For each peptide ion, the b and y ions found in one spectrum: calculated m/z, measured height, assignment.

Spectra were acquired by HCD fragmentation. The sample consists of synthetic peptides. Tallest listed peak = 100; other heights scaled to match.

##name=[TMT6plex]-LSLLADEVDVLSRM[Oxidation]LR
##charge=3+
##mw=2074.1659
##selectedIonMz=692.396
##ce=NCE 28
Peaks
175.119=30 y1,
343.254=20 b1,
445.766=100 y7²⁺,
543.370=20 b3,
552.813=20 y9²⁺,
617.335=60 y10²⁺,
656.454=20 b4,
678.372=10 y5,
727.492=10 b5,
842.518=60 b6,
866.967=20 y15²⁺,
951.034=20 b15²⁺,
971.561=30 b7,
1185.656=50 b9
END

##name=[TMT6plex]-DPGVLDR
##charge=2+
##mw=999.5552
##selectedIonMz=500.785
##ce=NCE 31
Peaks
175.119=48 y1,
345.197=77 b1,
403.230=1 y3,
499.271=7 b3,
598.340=18 b4,
656.373=100 y6,
711.424=8 b5,
826.451=34 b6
END

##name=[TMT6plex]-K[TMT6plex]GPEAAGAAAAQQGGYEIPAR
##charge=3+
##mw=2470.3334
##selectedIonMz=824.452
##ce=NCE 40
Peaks
175.119=29 y1,
246.156=3 y2,
294.218=3 b1²⁺,
322.728=6 b2²⁺,
343.209=43 y3,
371.255=3 b3²⁺,
435.776=52 b4²⁺,
456.293=30 y4,
471.295=34 b5²⁺,
506.813=35 b6²⁺,
535.324=100 b7²⁺,
570.843=95 b8²⁺,
585.336=7 y5,
587.428=17 b1,
606.361=76 b9²⁺,
641.880=36 b10²⁺,
644.450=7 b2,
677.398=13 b11²⁺,
741.427=6 b12²⁺,
748.399=5 y6,
805.420=10 y7,
862.442=38 y8,
870.545=11 b4,
941.582=10 b5,
990.500=22 y9,
1012.619=7 b6,
1069.641=11 b7,
1118.559=14 y10,
1140.678=11 b8,
1189.596=18 y11,
1211.715=10 b9,
1260.633=14 y12,
1282.752=8 b10,
1331.670=8 y13,
1353.789=4 b11,
1402.707=2 y14,
1459.729=6 y15,
1481.848=1 b12,
1530.766=4 y16,
1601.803=3 y17,
1827.898=1 y19,
1884.920=3 y20
END

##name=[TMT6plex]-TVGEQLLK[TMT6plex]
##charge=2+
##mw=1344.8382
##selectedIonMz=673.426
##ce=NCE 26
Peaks
331.218=65 b1,
376.276=100 y1,
430.286=63 b2,
487.308=15 b3,
489.360=41 y2,
508.321=5 y7²⁺,
602.444=26 y3,
616.350=66 b4,
730.502=58 y4,
744.409=28 b5,
857.493=36 b6,
916.567=52 y6,
970.577=48 b7,
1015.635=48 y7
END

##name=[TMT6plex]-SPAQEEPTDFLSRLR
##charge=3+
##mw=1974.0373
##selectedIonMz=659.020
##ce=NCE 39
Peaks
175.119=43 y1,
222.656=2 y3²⁺,
266.172=3 y4²⁺,
288.203=12 y2,
317.202=52 b1,
322.714=5 y5²⁺,
396.248=100 y6²⁺,
414.255=2 b2,
444.304=3 y3,
453.761=6 y7²⁺,
485.292=61 b3,
504.285=6 y8²⁺,
531.336=9 y4,
552.812=66 y9²⁺,
613.351=46 b4,
617.333=13 y10²⁺,
644.420=5 y5,
681.854=3 y11²⁺,
742.393=40 b5,
745.884=2 y12²⁺,
781.402=2 y13²⁺,
791.489=14 y6,
829.928=19 y14²⁺,
844.428=8 b13²⁺,
871.436=31 b6,
900.970=5 b14²⁺,
906.516=3 y7,
1007.563=2 y8,
1104.616=7 y9,
1184.563=5 b9
END

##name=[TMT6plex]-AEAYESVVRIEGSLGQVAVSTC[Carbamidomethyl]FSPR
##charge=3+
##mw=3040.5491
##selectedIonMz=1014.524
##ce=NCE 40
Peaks
175.119=59 y1,
272.172=40 y2,
301.207=89 b1,
359.204=27 y3,
430.250=73 b2,
501.287=51 b3,
506.272=18 y4,
617.835=29 b9²⁺,
664.350=63 b4,
666.303=23 y5,
674.377=6 b10²⁺,
738.898=36 b11²⁺,
793.393=61 b5,
810.925=35 b13²⁺,
854.383=38 y7,
867.467=30 b14²⁺,
880.425=73 b6,
895.978=34 b15²⁺,
953.451=35 y8,
960.007=100 b16²⁺,
979.493=45 b7,
1009.541=49 b17²⁺,
1024.488=65 y9,
1045.060=60 b18²⁺,
1078.562=27 b8,
1094.594=22 b19²⁺,
1123.556=30 y10,
1125.089=21 y21²⁺,
1189.610=15 y22²⁺,
1251.615=11 y11,
1306.661=21 y24²⁺,
1308.636=42 y12,
1421.721=15 y13,
1434.226=16 b25²⁺,
1565.774=31 y15,
1694.817=16 y16
END

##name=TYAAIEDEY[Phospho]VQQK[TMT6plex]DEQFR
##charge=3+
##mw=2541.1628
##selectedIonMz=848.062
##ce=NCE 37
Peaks
175.119=38 y1,
265.118=100 b2,
322.187=9 y2,
336.155=86 b3,
407.193=22 b4,
450.246=12 y3,
526.290=7 y6²⁺,
579.289=51 y4,
590.320=13 y7²⁺,
654.349=14 y8²⁺,
694.315=14 y5,
703.883=12 y9²⁺,
825.398=20 y10²⁺,
889.919=22 y11²⁺,
947.433=21 y12²⁺,
1011.954=15 y13²⁺,
1068.496=18 y14²⁺,
1104.015=12 y15²⁺,
1139.533=7 y16²⁺
END